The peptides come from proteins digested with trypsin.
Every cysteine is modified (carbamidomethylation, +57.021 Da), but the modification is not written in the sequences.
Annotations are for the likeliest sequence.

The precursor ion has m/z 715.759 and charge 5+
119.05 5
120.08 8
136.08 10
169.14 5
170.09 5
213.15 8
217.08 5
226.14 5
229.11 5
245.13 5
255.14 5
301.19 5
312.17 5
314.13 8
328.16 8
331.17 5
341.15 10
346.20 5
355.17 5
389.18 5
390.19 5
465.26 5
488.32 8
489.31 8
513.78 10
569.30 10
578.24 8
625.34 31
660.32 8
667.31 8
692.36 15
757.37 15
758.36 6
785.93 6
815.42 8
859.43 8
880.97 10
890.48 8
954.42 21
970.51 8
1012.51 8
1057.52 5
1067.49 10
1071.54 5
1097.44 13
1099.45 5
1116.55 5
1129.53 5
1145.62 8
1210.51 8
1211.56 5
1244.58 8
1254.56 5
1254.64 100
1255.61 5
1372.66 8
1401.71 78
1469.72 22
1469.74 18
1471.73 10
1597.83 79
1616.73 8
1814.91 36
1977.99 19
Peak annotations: y4 (488.32), y10 (1244.58), y11 (1372.66), y12 (1469.72), y13 (1616.73), y14(2+) (859.43), y15 (1814.91), y16 (1977.99), y28(3+) (1116.55), b6 (757.37), b9(2+) (513.78), b11 (1254.64), b12 (1401.71), b14 (1597.83), b15(2+) (880.97), b12-H2O(2+) (692.36), int(FP) (245.13), int(PQD) (341.15), F immonium (120.08), Y immonium (136.08), b6 13C (758.36)
Suggested sequence: ARREEDGIVLDFPVYPTFPQDFHEVEDLIK [90%]
Formula: C164H244N40O50
Calculated monoisotopic mass: 3573.7780 Da
Explained intensity: 58%
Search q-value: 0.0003
Precursor neutral mass: 3573.759 Da
Stretches of unproven order: A1-R2, R3-D6, G7-V9, L10-D11, P13-V14, D21-E26, D27-K30